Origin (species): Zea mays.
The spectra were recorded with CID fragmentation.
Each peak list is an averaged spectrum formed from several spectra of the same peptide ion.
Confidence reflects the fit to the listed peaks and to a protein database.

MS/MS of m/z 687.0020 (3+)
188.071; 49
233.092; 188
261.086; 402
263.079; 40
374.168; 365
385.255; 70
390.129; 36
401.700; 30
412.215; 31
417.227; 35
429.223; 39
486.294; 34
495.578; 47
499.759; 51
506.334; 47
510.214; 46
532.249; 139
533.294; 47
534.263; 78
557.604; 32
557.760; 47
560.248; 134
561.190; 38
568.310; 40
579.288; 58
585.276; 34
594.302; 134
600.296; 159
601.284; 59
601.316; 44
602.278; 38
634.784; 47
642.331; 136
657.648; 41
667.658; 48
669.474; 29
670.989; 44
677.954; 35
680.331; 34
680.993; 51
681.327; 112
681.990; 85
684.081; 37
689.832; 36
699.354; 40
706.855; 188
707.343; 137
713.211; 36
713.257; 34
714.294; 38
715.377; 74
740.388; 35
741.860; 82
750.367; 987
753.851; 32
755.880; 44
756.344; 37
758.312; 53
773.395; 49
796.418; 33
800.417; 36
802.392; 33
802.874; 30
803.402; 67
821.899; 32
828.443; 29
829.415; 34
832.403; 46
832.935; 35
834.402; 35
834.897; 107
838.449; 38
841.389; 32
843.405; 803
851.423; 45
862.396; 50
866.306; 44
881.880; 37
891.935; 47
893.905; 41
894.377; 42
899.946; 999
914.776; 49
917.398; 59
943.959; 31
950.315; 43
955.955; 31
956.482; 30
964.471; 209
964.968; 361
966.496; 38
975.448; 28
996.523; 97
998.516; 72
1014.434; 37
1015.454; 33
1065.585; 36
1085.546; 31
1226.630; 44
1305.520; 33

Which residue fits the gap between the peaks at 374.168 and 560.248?
Gap 186.080: tryptophan (W), residue mass 186.079.

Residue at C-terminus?
R, arginine.

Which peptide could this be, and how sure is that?
MELWSEERPVSNDTPLR
Estimated confidence: almost certain, 99%

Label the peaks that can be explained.
385.26	y3
486.29	y4
601.32	y5
715.38	y6
802.39	y7
401.70	y7 2+
998.52	y9
499.76	y9 2+
642.33	y11 2+
706.86	y12 2+
750.37	y13 2+
843.41	y14 2+
899.95	y15 2+
600.30	y15 3+
964.47	y16 2+
261.09	b2
374.17	b3
560.25	b4
741.86	y13-NH3 2+
834.40	y14-H2O 2+
834.90	y14-NH3 2+
955.96	y16-NH3 2+
758.31	b6-H2O
233.09	a2
532.25	a4
680.99	p-H2O 3+
681.33	p-NH3 3+
964.97	y16 2+ M+1